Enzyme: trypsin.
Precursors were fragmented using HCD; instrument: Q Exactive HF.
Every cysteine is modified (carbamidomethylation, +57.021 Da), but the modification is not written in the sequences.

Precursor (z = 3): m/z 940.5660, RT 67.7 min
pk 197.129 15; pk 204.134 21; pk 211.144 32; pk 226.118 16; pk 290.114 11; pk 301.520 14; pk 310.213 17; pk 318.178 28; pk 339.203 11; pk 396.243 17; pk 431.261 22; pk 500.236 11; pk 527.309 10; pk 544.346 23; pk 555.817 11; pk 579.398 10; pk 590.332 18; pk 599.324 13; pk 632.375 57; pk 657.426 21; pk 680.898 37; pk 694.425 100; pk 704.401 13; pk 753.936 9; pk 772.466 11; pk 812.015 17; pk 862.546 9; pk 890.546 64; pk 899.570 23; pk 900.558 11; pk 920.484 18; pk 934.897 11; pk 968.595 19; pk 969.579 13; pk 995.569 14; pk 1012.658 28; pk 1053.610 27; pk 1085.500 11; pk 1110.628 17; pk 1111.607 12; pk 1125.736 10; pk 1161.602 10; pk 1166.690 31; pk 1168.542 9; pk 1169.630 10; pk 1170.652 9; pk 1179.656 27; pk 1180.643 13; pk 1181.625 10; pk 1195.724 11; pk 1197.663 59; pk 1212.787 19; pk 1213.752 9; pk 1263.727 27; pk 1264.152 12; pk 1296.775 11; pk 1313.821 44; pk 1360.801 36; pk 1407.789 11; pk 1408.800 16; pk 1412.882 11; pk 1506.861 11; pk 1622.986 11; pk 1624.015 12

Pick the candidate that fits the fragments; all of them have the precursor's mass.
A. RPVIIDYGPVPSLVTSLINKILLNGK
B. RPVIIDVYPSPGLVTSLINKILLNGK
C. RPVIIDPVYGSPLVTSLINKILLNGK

Which one? C, RPVIIDPVYGSPLVTSLINKILLNGK.

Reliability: 99%
Interpreted peaks: {"y2+": 204.13, "y3+": 318.18, "y4+": 431.26, "y5+": 544.35, "y6+": 657.43, "y8+": 899.57, "y9+": 1012.66, "y10+": 1125.74, "y11+": 1212.79, "y12+": 1313.82, "y13+": 1412.88, "y15++": 812.02, "b5+": 579.40, "b6+": 694.43, "b7++": 396.24, "b8+": 890.55, "b9+": 1053.61, "b9++": 527.31, "b10+": 1110.63, "b10++": 555.82, "b11+": 1197.66, "b13+": 1407.79, "b13++": 704.40, "b14+": 1506.86, "b14++": 753.94, "y11-NH3+": 1195.72, "y12-NH3+": 1296.78, "b6-NH3++": 339.20, "b11-H2O+": 1179.66, "b11-NH3+": 1180.64, "b11-H2O++": 590.33, "a8+": 862.55, "parent-NH3+++": 934.90, "int(PV)": 197.13, "int(PL)": 211.14, "int(PVI)": 310.21, "b13+ isotope": 1408.80}